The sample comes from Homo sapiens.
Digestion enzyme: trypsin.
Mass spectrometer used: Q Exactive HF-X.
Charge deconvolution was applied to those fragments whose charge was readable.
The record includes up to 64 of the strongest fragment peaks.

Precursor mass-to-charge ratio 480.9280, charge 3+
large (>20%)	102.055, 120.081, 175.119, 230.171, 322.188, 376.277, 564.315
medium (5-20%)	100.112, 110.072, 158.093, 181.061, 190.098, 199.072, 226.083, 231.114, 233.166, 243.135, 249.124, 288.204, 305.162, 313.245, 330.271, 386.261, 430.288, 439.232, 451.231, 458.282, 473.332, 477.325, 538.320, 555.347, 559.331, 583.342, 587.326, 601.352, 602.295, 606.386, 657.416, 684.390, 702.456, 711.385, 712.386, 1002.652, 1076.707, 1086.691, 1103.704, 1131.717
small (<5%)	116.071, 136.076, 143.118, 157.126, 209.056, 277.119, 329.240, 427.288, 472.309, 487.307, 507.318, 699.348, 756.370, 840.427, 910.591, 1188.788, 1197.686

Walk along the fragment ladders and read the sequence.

A precursor at m/z 480.9280 with charge 3+ means a neutral mass of 1439.762 Da.

y ions, from the C-terminus, starting at water plus a proton (19.018):
y1 175.119: +156.101 = R
y2 322.188: +147.069 = F
y3 451.231: +129.043 = E
y4 564.315: +113.084 = L/I
y5 711.385: +147.070 = F
y6 840.427: +129.042 = E
y7 1197.686: +357.259 = K(+229.16)
The whole peptide (MH+) lies 243.08 above the last y ion, matching tentatively D + Q, or E + N, or G + W, order unknown

That gives (243.08 Da)K[TMT6plex]EFLEFR; these steps do not settle the rest. L = Leu or Ile.

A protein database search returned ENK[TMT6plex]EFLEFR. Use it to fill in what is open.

EN weighs 243.086, for the gap of 243.08.
Total: 1439.761 Da calculated, 1439.762 Da from the precursor.

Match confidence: 99%
Peak annotations: whole tag 230.171 | imm. F 120.081 | y2 322.188 | y4 564.315 | y1 175.119 | a1 102.055 | b2-H2O 226.083 | y3 451.231 | y1-NH3 158.093 | b4-H2O 712.386 | b3-H2O 583.342 | y2-NH3 305.162 | y5 711.385 | b5 2+ 439.232 | b3 601.352 | y7 1197.686 | y6 840.427